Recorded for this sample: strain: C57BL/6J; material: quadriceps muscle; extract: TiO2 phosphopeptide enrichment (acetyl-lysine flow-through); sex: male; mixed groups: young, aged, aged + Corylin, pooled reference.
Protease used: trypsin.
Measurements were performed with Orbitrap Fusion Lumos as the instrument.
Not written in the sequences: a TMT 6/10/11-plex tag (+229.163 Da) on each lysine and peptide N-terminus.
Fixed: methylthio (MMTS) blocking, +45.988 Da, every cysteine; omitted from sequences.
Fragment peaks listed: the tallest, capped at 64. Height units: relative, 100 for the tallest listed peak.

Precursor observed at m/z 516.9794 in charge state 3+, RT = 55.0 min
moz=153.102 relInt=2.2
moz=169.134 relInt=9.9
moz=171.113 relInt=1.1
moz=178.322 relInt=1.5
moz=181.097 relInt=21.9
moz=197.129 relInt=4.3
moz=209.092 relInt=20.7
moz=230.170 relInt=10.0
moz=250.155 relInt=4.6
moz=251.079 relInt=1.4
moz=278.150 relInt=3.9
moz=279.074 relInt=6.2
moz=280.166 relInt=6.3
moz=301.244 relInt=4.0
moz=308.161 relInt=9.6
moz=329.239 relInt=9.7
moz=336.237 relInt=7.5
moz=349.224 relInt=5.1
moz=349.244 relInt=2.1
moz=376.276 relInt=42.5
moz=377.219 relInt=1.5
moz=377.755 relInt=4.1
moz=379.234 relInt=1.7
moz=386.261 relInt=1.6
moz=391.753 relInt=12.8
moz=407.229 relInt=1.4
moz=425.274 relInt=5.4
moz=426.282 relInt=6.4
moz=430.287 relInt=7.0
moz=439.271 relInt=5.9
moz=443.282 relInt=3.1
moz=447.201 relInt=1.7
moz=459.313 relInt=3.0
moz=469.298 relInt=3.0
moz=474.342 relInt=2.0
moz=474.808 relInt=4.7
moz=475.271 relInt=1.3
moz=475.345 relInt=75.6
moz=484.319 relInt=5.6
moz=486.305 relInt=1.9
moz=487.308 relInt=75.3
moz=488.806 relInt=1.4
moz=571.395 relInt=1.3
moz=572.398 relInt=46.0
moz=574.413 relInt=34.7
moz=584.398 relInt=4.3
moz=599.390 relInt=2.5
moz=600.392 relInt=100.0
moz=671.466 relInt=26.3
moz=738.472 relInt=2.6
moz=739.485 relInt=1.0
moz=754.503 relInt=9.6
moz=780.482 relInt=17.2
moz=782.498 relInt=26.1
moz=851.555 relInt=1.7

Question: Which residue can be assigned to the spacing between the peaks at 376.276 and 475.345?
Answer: Difference 99.069, in line with valine (V) (residue mass 99.068).

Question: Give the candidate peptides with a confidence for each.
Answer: VTGIPT[Phospho]PVVK
Match confidence: almost certain, 99%
Lower-ranked matches: none

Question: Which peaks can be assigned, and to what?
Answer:
- 600.392: b(4)
- 475.345: y(2)
- 487.308: b(3)
- 572.398: a(4)
- 376.276: y(1)
- 574.413: y(3)
- 671.466: y(4)
- 780.482: b(6)-98
- 230.170: cleaved tag
- 169.134: internal PV-28
- 329.239: b(1)
- 754.503: y(5)-98
- 336.237: y(4)(2+)
- 430.287: b(2)
- 426.282: y(6)-98(2+)
- 279.074: internal PT[Phospho]
- 484.319: prec-98(3+)
- 197.129: internal PV
- 377.755: y(5)-98(2+)
- 301.244: a(1)
- 469.298: b(3)-18
- 459.313: a(3)
- 851.555: y(6)-98
- 251.079: internal PT[Phospho]-28
- 475.271: y(6)(2+)
- 171.113: internal GI